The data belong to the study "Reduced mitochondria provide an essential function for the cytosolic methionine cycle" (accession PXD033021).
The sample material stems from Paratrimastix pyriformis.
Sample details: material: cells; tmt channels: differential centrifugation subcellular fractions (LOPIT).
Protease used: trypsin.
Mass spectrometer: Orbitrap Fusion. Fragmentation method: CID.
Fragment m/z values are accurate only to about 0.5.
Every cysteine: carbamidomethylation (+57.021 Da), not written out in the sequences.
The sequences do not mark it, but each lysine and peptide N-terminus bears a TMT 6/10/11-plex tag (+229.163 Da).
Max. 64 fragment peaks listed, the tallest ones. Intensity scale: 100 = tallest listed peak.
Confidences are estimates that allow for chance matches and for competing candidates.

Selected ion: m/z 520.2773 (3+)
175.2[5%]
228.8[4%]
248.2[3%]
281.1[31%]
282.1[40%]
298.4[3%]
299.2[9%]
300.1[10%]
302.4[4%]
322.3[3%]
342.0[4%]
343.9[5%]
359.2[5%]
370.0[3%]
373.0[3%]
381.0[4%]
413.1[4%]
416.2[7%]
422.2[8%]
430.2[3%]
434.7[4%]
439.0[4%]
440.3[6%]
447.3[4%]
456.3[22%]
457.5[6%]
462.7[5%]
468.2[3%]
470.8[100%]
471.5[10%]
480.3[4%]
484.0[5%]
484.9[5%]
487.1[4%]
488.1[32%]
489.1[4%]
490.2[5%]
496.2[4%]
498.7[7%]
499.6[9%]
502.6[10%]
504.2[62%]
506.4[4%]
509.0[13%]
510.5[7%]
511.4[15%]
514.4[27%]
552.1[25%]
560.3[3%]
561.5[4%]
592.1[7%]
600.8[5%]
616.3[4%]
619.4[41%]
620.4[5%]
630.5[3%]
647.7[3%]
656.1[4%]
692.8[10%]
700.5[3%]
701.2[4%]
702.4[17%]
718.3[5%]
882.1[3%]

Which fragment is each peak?
175.2 -> y1 +R, 456.3 -> y4 +PPS, 619.4 -> y5 +Y, 470.8 -> b7++, 692.8 -> b11++, 552.1 -> y10++ or b8++, 514.4 -> parent-H2O+++, 620.4 -> y5 isotope

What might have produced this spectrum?
RAPPSSDYPPSR
Confidence: 99%

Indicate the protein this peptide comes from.
RRM domain-containing protein (PAPYR_5114, A0ABQ8UIK3), residues 375 to 386.

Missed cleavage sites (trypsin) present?
Count: 1. Location: after R1.

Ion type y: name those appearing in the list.
y1, y4 and y5.